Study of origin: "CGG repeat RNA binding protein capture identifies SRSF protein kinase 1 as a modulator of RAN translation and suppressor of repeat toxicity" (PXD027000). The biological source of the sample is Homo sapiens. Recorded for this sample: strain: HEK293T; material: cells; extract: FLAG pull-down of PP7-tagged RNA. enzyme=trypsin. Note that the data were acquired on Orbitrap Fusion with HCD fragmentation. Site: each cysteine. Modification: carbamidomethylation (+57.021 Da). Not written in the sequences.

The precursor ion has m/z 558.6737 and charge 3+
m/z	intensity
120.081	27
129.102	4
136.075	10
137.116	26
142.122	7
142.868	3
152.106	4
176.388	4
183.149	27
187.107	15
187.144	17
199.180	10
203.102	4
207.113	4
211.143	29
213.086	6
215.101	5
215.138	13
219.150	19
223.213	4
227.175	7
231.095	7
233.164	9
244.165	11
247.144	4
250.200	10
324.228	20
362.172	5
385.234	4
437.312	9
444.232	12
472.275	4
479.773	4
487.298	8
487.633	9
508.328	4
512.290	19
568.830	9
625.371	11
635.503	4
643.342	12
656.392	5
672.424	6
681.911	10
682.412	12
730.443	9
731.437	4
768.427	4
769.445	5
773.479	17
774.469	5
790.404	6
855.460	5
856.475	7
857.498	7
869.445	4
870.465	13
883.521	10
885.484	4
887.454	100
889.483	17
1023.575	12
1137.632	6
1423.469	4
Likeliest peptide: LTPLILK(+8)PFGNSISR(+10) (very high, 99%)
Modified residues: a heavy SILAC label on K7 and a heavy SILAC label on R15
Elemental formula: C65[13C]12H130N14[15N]6O20
Intensity explained: 47%
Cleavages seen: 9 of 14
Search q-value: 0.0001
Protein match: Delta(14)-sterol reductase LBR (LBR, Q14739)
Location: 117-131
Taxon: Homo sapiens
Precursor neutral mass: 1672.999 Da
Assigned peaks: imm. F 120.081 | a2 187.144 | b2 215.138 | int(PLI) 324.228 | int(PLIL) 437.312 | y8 2+ 444.232 | y4 472.275 | y13 3+ 487.298 | y13 3+ iso1 487.633 | y9 2+ 512.290 | y10 2+ 568.830 | y11 2+ 625.371 | y6 643.342 | y12 2+ 681.911 | y12 2+ iso1 682.412 | y13 2+ 730.443 | y7 790.404 | y8-H2O 869.445 | y8 887.454 | y9 1023.575